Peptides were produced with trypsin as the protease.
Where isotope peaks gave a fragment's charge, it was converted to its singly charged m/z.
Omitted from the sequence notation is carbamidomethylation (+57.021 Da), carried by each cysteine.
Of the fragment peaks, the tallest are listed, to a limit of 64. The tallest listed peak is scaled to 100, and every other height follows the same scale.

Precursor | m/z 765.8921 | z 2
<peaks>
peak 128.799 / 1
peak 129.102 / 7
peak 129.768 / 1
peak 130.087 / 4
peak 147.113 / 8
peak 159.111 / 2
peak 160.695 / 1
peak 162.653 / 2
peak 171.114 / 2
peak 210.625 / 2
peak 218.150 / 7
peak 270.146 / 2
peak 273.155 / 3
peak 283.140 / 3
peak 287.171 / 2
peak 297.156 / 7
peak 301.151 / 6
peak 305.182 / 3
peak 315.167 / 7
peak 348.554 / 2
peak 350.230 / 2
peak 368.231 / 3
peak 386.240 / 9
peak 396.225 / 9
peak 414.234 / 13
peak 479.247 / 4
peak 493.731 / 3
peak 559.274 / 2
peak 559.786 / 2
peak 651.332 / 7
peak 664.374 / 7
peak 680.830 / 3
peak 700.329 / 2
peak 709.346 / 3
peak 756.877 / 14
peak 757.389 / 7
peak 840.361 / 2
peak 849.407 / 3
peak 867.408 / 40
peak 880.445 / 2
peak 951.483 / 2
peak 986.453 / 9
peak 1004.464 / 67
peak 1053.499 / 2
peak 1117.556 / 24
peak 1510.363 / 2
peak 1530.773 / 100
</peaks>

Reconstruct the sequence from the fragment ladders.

Precursor m/z 765.8921 at 2+ works out to 1529.770 Da neutral mass.

y fragments, read from the C-terminus, starting with one water and one proton (19.018):
y1 147.113: +128.095 = K
y2 218.150: +71.037 = A
y3 305.182: +87.032 = S
y5 479.247: +174.065 = perhaps S + S
y7 651.332: +172.085 = a mass that would fit A + T
y9 867.408: +216.076 = a mass that would fit D + T, or E + S
y10 1004.464: +137.056 = H
y11 1117.556: +113.092 = L/I
Going from the last y ion to the whole peptide (MH+): 413.22 = a gap, not read here

Reading from the N-terminal end, the b series starts at a proton (1.007):
b2 171.114: +170.107 = a mass that would fit A + V, or G + L/I
b4 315.167: +144.053 = a mass that would fit G + S
b5 414.234: +99.067 = V
b7 664.374: +250.140 = a mass that would fit H + L/I
b9 880.445: +216.071 = a mass that would fit D + T, or E + S
b10 951.483: +71.038 = A

Given the precursor mass, the b ion at 951.483 and the y ion at 479.247 break bonds that are 101.05 apart: T

The steps fix (170.107 Da)(144.053 Da)VLH(216.071 Da)AT(174.065 Da)SAK, where a mass stands for residues that they leave open. Leu and Ile weigh the same, so both are written L.

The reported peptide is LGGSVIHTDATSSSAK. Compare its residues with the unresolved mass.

- LG: calculated 170.106, observed 170.107
- GS: calculated 144.053, observed 144.053
- TD: calculated 216.075, observed 216.071
- SS: calculated 174.064, observed 174.065
Whole peptide: calculated 1529.769 Da, measured 1529.770.

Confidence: 99%
Assigned peaks:
ion	m/z
y1-18	129.102
y1-17	130.087
y1	147.113
b2	171.114
y2	218.150
y3-18	287.171
b4-18	297.156
int GGSV	301.151
y3	305.182
b4	315.167
a5	386.240
b5-18	396.225
b5	414.234
y5	479.247
y10-18(2+)	493.731
y11(2+)	559.274
y7	651.332
b7	664.374
y14(2+)	680.830
y15(2+)	709.346
parent-18(2+)	756.877
parent-17(2+)	757.389
y9-18	849.407
y9	867.408
b9	880.445
b10	951.483
y10-18	986.453
y10	1004.464
y11	1117.556
parent	1530.773